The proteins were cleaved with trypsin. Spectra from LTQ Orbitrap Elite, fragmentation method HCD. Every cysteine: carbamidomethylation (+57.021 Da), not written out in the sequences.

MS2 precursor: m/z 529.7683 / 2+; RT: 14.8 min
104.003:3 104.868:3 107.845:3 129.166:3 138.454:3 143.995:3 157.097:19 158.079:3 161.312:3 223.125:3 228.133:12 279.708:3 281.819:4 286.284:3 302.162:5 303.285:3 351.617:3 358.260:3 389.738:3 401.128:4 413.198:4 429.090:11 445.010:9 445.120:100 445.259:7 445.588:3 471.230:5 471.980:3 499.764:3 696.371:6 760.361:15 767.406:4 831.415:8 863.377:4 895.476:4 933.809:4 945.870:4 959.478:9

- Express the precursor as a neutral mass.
  Using (m/z − 1.00728) × 2, the mass is 1057.522 Da.

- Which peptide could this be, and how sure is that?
  VGAATEVEM(ox)K(+8)
Reliability: confident, 99%

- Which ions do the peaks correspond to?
  157.10 (b2); 228.13 (b3); 302.16 (y2); 413.20 (y3-H2O); 471.23 (y9-H2O++); 760.36 (y6); 767.41 (y7-CH4SO); 831.42 (y7); 959.48 (y9)

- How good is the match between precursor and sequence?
  The theoretical m/z is 529.7675, which gives an error of +1.5 ppm.

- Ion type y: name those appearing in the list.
  y2, y6, y7 and y9.

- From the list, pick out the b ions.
  b2 and b3.